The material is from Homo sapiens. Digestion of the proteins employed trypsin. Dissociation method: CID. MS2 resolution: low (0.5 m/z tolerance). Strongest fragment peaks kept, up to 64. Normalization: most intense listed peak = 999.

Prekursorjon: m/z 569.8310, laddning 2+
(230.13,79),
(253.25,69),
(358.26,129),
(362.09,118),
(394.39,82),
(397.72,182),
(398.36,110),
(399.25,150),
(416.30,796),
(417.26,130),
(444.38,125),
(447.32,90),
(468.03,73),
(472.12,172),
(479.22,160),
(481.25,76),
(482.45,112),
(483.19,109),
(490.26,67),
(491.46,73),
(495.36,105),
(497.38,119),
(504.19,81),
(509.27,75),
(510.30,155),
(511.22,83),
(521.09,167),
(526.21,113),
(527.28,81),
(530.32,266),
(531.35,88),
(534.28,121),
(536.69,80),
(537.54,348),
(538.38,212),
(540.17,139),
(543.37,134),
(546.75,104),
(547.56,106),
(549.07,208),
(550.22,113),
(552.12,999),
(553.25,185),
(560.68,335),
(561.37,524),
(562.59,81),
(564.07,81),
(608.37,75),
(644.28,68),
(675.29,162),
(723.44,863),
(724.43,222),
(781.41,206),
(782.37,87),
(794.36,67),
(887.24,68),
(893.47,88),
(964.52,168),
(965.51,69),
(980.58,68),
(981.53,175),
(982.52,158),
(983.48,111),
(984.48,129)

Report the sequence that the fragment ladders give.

With m/z 569.8310 and charge 2+, the precursor has a neutral mass of 1137.647 Da.

Stepping through the y ions from the C-terminus, beginning from water plus a proton (19.018):
y? 416.30: +397.28 = a stretch that the mass alone does not identify
y? 644.28: +227.98 = possibly D + L/I, or E + V, or M + P, or N + N
y? 781.41: +137.13 = H
From the last y ion up to MH+: 357.24 = Q with the terminal +229.16

b series, N-terminal end first, starting from the mass of a proton (1.007):
b1 358.26: +357.25 = Q with the terminal +229.16
b2 495.36: +137.10 = H
b3 608.37: +113.01 = L/I
b4 723.44: +115.07 = D
b5 794.36: +70.92 = A
b6 893.47: +99.11 = V
b7 964.52: +71.05 = A
From the last b ion up to MH+ less water: 156.12 = R

Matched peptide: [TMT6plex]-QHIDAVAR. Calculated mass: 1137.646 Da. The masses do not tell L from I, so that choice is not read from the ladders.

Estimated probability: 0.99
Fragment ions:
| m/z | ion |
|---|---|
| 723.44 | b4 |
| 416.30 | y4 |
| 560.68 | precursor-H2O^2 |
| 724.43 | b4+i |
| 781.41 | y7 |
| 964.52 | b7 |
| 399.25 | y4-NH3 |
| 417.26 | y4+i |
| 358.26 | b1 |
| 495.36 | b2 |
| 893.47 | b6 |
| 782.37 | y7+i |
| 608.37 | b3 |
| 965.51 | b7+i |
| 644.28 | y6 |
| 794.36 | b5 |